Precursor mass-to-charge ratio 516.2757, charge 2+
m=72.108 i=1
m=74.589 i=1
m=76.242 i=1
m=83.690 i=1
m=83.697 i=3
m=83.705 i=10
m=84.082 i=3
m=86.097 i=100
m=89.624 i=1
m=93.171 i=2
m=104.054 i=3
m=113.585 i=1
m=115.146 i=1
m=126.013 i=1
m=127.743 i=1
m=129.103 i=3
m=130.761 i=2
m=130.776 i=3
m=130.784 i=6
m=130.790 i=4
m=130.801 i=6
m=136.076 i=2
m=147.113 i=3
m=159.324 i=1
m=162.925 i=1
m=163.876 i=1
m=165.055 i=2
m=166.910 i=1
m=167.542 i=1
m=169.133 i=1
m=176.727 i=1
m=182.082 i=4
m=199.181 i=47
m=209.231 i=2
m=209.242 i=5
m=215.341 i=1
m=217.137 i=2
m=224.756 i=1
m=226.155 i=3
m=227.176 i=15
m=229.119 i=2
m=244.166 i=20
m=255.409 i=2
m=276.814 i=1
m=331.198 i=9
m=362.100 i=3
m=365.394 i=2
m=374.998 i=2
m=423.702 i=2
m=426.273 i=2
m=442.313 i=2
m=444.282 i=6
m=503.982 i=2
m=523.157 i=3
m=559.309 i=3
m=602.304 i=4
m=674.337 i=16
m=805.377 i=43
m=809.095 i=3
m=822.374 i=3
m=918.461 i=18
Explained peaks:
86.097  immonium L/I
199.181  a2
805.377  y7
244.166  y2
918.461  y8
674.337  y6
227.176  b2
331.198  y3
444.282  y4
226.155  y2-H2O
559.309  y5
129.103  y1-H2O
362.100  internal MDD
104.054  immonium M
84.082  immonium K-NH3
147.113  y1
426.273  y4-H2O
229.119  internal DL
Assignment: ILMDDLSPK
Reliability: 0.99
Runners-up: none
Modified residues: none; Monoisotopic mass: 1030.5369 Da; Error: -0.0 ppm; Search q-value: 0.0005; Protein's organism: Homo sapiens; Precursor neutral mass: 1030.537 Da

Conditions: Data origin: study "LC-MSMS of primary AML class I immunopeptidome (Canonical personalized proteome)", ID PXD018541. Derived from Homo sapiens. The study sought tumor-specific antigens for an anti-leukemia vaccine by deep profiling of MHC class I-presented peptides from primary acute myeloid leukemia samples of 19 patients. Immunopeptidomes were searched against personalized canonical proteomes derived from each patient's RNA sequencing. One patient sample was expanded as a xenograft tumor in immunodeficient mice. About 98 million thawed leukemic blasts were snap-frozen. MHC class I peptides were immunopurified and analysed by label-free LC-MS/MS on a Q Exactive HF, mostly in two technical replicates per sample. Experimental condition: material: leukemic blasts; clinical group: acute myeloid leukemia; extract: MHC class I peptides. Take into account that no protease digestion was applied to these peptides. Mass spectrometer used: Q Exactive HF.